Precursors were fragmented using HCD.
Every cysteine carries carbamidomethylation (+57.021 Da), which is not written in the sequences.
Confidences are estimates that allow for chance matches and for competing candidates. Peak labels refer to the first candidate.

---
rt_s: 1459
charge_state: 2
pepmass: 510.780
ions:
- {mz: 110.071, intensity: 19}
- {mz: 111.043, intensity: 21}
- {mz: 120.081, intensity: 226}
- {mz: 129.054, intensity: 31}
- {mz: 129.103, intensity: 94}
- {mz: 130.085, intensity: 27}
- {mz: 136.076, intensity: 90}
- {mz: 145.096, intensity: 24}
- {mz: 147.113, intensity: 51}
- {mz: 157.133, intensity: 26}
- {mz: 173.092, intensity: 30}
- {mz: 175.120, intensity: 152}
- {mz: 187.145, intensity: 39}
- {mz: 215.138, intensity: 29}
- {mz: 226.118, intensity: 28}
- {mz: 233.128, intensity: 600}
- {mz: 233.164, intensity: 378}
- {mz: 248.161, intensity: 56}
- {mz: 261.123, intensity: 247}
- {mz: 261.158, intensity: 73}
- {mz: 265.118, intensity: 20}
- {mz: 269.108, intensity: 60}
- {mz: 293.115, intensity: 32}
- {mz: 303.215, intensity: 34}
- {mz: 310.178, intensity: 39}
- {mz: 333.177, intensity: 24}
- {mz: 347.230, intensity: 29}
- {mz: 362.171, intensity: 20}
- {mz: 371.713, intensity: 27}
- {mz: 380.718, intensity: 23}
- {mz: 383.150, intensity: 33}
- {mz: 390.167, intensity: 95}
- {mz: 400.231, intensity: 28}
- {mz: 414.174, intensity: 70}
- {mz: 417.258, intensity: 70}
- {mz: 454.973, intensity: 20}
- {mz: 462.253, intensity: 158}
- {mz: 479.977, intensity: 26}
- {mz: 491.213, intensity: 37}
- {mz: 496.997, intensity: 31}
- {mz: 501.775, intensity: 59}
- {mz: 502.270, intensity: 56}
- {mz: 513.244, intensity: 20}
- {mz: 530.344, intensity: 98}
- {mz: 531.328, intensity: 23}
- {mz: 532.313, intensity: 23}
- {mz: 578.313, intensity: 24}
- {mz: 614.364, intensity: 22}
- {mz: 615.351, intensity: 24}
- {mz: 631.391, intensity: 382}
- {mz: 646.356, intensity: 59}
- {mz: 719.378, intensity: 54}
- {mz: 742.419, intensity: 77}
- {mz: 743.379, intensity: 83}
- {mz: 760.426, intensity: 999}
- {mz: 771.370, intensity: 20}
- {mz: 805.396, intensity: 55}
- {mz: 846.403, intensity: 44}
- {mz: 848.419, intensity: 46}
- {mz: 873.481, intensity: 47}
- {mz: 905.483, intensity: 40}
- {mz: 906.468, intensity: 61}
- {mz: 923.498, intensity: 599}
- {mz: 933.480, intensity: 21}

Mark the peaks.
136.076 is immonium Y, 175.120 is y1, 187.145 is TL-CO internal, 215.138 is TL internal, 233.128 is a2, 261.123 is b2, 265.118 is YE-CO internal, 293.115 is YE internal, 303.215 is y2, 362.171 is a3, 371.713 is y6-H2O(2+), 380.718 is y6(2+), 390.167 is b3, 400.231 is y3-NH3, 417.258 is y3, 462.253 is y7(2+), 491.213 is b4, 501.775 is precursor-H2O(2+), 502.270 is precursor-NH3(2+), 530.344 is y4, 614.364 is y5-NH3, 631.391 is y5, 742.419 is y6-H2O, 905.483 is y7-H2O, 906.468 is y7-NH3, 923.498 is y7

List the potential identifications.
PYETLNKR
Estimated probability: 99%

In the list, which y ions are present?
y1, y2, y3, y4, y5, y6 and y7.

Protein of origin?
E3 ubiquitin-protein transferase MAEA (MAEA, Q7L5Y9), residues 25 to 32.

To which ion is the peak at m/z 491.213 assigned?
Peak at m/z 491.213, assigned b4: the first 4 residues (PYET), charge 1+.